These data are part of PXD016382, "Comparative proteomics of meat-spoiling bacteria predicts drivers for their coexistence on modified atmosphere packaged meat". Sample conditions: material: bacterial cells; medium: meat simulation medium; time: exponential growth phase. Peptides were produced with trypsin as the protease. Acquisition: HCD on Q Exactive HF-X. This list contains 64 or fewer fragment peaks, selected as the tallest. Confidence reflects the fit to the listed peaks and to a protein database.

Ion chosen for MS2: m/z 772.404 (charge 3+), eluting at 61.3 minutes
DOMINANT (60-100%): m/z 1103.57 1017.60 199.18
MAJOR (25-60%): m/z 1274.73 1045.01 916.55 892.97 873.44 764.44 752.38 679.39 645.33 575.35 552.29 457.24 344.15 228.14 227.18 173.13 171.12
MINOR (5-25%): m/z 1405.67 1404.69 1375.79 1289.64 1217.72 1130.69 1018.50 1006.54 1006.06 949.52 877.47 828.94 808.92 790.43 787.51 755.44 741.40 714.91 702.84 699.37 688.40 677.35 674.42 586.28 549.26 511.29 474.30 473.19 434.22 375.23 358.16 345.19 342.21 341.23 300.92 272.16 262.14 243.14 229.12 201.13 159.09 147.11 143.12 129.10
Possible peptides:
#1 LLDDLELVDWPESIKDMQR (very high, 99%)
PTMs: none | Theoretical neutral mass: 2314.1515 Da | Explained intensity: 45% | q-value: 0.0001 | Source protein: Leucine--tRNA ligase (leuS, A0AAW8RHJ0) | Position in protein: 201-219 | Species: Carnobacterium divergens | Precursor neutral mass: 2314.190 Da
Interpreted peaks:
159.09  immonium W
199.18  a2
227.18  b2
342.21  b3
344.15  internal LDD
358.16  internal DLE
434.22  y3
457.24  b4
473.19  internal DDLE
549.26  y4
552.29  y9++
645.33  y10++
677.35  y5
699.37  b6
702.84  y11++
752.38  y12++
790.43  y6
808.92  y13++
873.44  y14++
877.47  y7
1045.01  y17++
1103.57  y9
1289.64  y10
1404.69  y11